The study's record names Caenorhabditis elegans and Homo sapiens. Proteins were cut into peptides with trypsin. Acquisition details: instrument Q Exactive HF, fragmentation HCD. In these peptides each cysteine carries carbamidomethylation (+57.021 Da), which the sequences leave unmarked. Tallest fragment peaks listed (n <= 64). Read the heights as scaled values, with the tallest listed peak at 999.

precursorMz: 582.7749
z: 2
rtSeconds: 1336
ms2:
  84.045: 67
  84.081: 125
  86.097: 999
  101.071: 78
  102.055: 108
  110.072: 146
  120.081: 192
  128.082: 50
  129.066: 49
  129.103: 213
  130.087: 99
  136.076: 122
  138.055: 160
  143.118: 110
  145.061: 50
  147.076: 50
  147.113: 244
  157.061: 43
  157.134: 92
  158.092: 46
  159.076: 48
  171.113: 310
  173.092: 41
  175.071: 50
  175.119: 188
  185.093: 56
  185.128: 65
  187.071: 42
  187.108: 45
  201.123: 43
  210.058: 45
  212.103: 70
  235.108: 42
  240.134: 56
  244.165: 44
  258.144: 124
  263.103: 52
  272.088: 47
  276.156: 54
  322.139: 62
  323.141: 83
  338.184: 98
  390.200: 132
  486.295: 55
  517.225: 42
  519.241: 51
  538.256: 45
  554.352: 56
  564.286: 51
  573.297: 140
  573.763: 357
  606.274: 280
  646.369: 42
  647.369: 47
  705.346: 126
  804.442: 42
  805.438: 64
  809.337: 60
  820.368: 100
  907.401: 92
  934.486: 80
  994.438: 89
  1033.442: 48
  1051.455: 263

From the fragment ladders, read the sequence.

The 2+ precursor ion, m/z 582.7749, has neutral mass 1163.535 Da.

y ions: C-terminus first, starting mass water plus a proton (19.018):
y1 147.113: +128.095 = K
y2 276.156: +129.043 = E
y3 390.200: +114.044 = N
y4 519.241: +129.041 = E
y5 606.274: +87.033 = S
y6 705.346: +99.072 = V
y7 820.368: +115.022 = D
y8 907.401: +87.033 = S
y9 994.438: +87.037 = S
y10 1051.455: +57.017 = G
What remains between the final y ion and the whole peptide (MH+)? 113.09 = L/I

From a start of one proton (1.007), the b ions read from the N-terminal end:
b2 171.113: +170.106 = maybe A + V, or G + L/I; order not shown
b3 258.144: +87.031 = S

The peptide matched here is IGSSDVSENEK; its mass is calculated as 1163.531 Da. These steps cannot tell L from I.

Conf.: 0.99
Assigned peaks: 84.05 [immonium E-H2O], 84.08 [immonium K-NH3], 86.10 [immonium L/I], 102.06 [immonium E], 129.10 [y1-H2O], 130.09 [y1-NH3], 143.12 [a2], 145.06 [int. GS], 147.08 [int. SS-CO], 147.11 [y1], 157.06 [int. SS-H2O], 171.11 [b2], 175.07 [int. SS], 187.11 [int. VS], 240.13 [b3-H2O], 258.14 [b3], 276.16 [y2], 390.20 [y3], 517.23 [y10-H2O^2], 519.24 [y4], 573.76 [parent-H2O^2], 606.27 [y5], 705.35 [y6], 820.37 [y7], 907.40 [y8], 994.44 [y9], 1033.44 [y10-H2O], 1051.46 [y10]